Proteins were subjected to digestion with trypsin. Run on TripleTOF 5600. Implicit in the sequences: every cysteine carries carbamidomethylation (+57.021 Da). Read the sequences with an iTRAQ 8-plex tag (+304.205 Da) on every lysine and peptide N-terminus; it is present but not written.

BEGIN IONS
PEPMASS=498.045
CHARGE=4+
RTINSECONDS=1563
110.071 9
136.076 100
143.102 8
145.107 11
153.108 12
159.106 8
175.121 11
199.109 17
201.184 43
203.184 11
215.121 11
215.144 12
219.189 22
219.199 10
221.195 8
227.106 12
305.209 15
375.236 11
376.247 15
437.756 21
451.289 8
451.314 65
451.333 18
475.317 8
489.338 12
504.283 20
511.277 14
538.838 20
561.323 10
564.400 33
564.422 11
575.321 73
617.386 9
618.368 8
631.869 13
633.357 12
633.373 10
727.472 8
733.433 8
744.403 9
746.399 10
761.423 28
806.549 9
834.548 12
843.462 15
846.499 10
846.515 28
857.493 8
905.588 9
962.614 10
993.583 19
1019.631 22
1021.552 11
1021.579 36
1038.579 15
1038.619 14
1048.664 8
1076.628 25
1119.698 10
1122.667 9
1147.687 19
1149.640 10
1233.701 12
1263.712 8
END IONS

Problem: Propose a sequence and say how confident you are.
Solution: GRDQIFQIYLK, probability 0.90

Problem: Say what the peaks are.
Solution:
ion	m/z
y1	451.31
y2	564.40
y3	727.47
b3	633.36
b4	761.42
b5^2	437.76
b6	1021.58
b7	1149.64
b7^2	575.32
b8^2	631.87
b4-17	744.40
b5-17	857.49
a4	733.43
a6	993.58
Y immonium	136.08

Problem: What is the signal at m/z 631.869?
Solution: The ion at m/z 631.869 is b8^2, corresponding to the first 8 residues (GRDQIFQI), charge 2+.

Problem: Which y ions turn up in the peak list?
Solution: y1, y2 and y3.

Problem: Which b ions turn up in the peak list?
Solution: b3, b4, b5, b6, b7 and b8.